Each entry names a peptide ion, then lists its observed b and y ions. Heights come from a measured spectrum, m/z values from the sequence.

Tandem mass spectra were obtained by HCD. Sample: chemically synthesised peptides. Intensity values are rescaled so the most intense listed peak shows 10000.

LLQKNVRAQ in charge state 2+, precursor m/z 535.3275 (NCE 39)
147.076 [600] = y1
227.175 [1500] = b2
358.214 [1300] = y6++
374.215 [1801] = y3
473.283 [1700] = y4
478.785 [1500] = y8++
587.326 [6802] = y5
715.421 [10000] = y6
843.480 [9102] = y7
956.564 [900] = y8

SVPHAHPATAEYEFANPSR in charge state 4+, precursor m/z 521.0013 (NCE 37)
175.119 [3999] = y1
180.106 [1500] = y3++
187.108 [1899] = b2
262.151 [1100] = y2
359.204 [10000] = y3
449.730 [500] = b9++
473.247 [8701] = y4
485.249 [1000] = b10++
492.257 [400] = b5
544.284 [7202] = y5
549.770 [3999] = b11++
607.285 [300] = b17+++
629.315 [1200] = b6
631.302 [1600] = b12++
678.315 [600] = y12++
691.352 [4900] = y6
695.823 [800] = b13++
797.405 [300] = b8
820.395 [800] = y7
969.490 [500] = b10
1098.533 [2300] = b11

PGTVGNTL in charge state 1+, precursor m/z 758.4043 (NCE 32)
155.081 [2500] = b2
233.150 [1700] = y2
256.129 [10000] = b3
355.198 [5601] = b4
412.219 [2600] = b5
503.282 [1200] = y5
526.262 [4500] = b6
627.310 [3101] = b7

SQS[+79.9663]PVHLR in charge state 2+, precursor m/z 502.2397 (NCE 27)
175.119 [1500] = y1
216.098 [3601] = b2
288.203 [1600] = y2
311.195 [1400] = y5++
383.096 [1700] = b3
394.694 [1500] = y6++
425.262 [3101] = y3
524.330 [700] = y4
621.383 [10000] = y5
716.276 [500] = b6
788.381 [2600] = y6
829.360 [400] = b7

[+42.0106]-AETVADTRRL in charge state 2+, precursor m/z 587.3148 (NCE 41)
243.098 [10000] = b2
288.203 [2353] = y2
330.693 [735] = y5++
344.145 [5585] = b3
366.212 [588] = y6++
415.746 [735] = y7++
443.214 [588] = b4
466.270 [2647] = y8++
514.251 [294] = b5
521.767 [2353] = b9++
545.352 [2059] = y4
660.379 [441] = y5
731.416 [1176] = y6
830.484 [441] = y7
886.427 [441] = b8
931.532 [294] = y8